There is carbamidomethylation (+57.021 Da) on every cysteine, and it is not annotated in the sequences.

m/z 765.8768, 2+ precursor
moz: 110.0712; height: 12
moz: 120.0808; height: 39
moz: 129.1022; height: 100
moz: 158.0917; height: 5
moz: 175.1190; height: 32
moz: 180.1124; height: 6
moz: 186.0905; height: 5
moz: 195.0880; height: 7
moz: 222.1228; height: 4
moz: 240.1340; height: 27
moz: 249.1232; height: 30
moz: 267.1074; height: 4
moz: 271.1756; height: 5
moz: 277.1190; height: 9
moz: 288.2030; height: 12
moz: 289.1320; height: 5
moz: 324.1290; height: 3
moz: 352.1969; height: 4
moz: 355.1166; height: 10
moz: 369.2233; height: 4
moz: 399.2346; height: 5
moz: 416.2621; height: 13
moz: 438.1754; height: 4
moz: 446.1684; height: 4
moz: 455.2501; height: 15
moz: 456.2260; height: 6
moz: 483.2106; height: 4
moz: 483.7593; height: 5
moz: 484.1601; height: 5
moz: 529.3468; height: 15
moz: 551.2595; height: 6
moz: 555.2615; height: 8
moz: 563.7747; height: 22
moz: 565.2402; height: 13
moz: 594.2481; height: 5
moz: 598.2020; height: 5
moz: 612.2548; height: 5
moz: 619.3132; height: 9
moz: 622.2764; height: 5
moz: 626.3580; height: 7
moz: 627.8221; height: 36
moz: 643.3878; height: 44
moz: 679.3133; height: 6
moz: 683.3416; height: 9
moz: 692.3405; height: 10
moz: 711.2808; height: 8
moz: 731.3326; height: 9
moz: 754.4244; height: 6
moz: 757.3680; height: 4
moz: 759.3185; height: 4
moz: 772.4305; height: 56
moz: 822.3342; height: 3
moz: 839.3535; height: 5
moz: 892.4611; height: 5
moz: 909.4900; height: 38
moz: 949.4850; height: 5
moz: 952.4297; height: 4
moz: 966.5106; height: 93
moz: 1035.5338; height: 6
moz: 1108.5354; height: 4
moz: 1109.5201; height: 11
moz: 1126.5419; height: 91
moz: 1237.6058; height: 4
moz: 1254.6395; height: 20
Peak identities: 966.5106 [y8]; 1126.5419 [y9]; 772.4305 [y6]; 643.3878 [y5]; 120.0808 [imm. F]; 909.4900 [y7]; 627.8221 [y10^2]; 175.1190 [y1]; 249.1232 [a2]; 563.7747 [y9^2]; 1254.6395 [y10]; 455.2501 [y7^2]; 529.3468 [y4]; 565.2402 [b4]; 416.2621 [y3]; 110.0712 [imm. H]; 288.2030 [y2]; 1109.5201 [y9-NH3]; 355.1166 [CGH internal]; 692.3405 [y11^2]; 277.1190 [b2]; 683.3416 [y11-H2O^2]; 731.3326 [a6]; 619.3132 [y10-NH3^2]; 555.2615 [y9-NH3^2]; 626.3580 [y5-NH3]; 195.0880 [GH internal]; 754.4244 [y6-H2O]; 271.1756 [y2-NH3]; 892.4611 [y7-NH3]; 483.7593 [y8^2]; 949.4850 [y8-NH3]; 484.1601 [CGHE internal]; 399.2346 [y3-NH3]; 158.0917 [y1-NH3]; 289.1320 [KC internal]; 759.3185 [b6]; 267.1074 [HE internal]; 438.1754 [GHEN internal]; 757.3680 [p-NH3^2]; 483.2106 [KCGH internal]; 1108.5354 [y9-H2O]; 1237.6058 [y10-NH3]; 324.1290 [GHE internal]
Candidate sequences:
  FEKCGHENLQLR, probability 0.99
Modifications: only the fixed ones
Elemental formula: C65H103N21O20S
Order not shown by the fragments: none

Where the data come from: Conditions of this sample: run type: standard. MS2 fragmentation method: HCD. No biological sample was used; the peptides were synthesised.